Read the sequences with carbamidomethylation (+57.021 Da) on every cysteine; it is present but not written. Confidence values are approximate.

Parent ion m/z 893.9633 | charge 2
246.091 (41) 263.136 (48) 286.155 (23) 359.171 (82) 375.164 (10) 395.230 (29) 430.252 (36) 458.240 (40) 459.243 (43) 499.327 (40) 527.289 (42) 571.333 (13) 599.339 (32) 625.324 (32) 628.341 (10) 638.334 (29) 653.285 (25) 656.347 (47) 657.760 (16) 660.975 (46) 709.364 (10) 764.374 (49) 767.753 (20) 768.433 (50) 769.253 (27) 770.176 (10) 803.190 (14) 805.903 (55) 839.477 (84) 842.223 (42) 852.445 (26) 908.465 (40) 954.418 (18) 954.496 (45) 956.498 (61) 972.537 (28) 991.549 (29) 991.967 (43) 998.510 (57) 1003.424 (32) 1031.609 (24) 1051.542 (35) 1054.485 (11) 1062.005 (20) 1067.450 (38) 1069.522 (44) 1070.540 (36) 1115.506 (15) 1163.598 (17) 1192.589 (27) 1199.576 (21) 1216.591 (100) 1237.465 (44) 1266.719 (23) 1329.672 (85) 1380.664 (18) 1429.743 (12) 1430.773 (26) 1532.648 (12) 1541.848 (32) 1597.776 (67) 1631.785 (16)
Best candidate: MNLVLFDDALEHLTR (prob. 99%)
PTMs: none | Elemental formula: C79H127N21O24S | Cleavages seen: 8 of 14 | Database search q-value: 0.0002 | Species: Mus musculus
Ions assigned: 246.091 -> b2; 359.171 -> b3; 458.240 -> b4; 571.333 -> b5; 638.334 -> y5-NH3; 656.347 -> y11-H2O²⁺; 768.433 -> y6; 839.477 -> y7; 954.496 -> y8; 1069.522 -> y9; 1199.576 -> y10-NH3; 1216.591 -> y10; 1329.672 -> y11; 1380.664 -> b12-H2O; 1541.848 -> y13

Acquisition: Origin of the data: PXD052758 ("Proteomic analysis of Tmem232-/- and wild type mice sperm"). Taxonomy: Mus musculus. Digested with trypsin. Measurements were performed with timsTOF Pro as the instrument. Charge deconvolution was applied to those fragments whose charge was readable.